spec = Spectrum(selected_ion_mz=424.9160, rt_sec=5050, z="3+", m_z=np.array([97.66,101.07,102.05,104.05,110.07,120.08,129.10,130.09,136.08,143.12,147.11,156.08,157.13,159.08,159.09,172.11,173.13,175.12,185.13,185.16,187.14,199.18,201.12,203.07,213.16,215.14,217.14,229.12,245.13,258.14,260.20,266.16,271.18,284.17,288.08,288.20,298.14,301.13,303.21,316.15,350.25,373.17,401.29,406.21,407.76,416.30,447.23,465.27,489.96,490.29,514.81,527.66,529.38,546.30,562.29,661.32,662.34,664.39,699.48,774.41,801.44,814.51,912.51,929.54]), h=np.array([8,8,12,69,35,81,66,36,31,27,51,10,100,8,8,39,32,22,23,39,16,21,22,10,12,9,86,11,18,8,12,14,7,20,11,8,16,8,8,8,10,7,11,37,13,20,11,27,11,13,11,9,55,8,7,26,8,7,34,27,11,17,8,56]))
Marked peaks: y(1) (147.11); y(2) (303.21); y(3) (416.30); y(4) (529.38); y(6) (699.48); y(6)^2+ (350.25); y(7) (814.51); y(7)^2+ (407.76); y(8) (929.54); y(8)^2+ (465.27); y(9)^2+ (514.81); b(2) (245.13); y(1)-H2O (129.10); y(1)-NH3 (130.09); y(8)-NH3 (912.51); a(2) (217.14); internal DDG (288.08); immonium M (104.05)
Interpretation: MLVDDGILLRK (0.99)
Molecular formula: C56H101N15O16S; Calculated mass: 1271.7271 Da; Precursor mass error: -0.8 ppm; Intensity explained: 40%; Stretches of unproven order: M1-L2, G6-I7

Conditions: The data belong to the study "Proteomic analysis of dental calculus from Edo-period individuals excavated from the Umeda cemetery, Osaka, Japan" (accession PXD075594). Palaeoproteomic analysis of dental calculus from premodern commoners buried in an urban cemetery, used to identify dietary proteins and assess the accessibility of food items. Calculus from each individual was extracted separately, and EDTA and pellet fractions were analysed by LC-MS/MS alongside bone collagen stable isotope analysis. Recorded for this sample: organism: Homo sapiens; material: dental calculus (archaeological). Protease used: trypsin. How were the spectra acquired? On Q Exactive Plus, using HCD.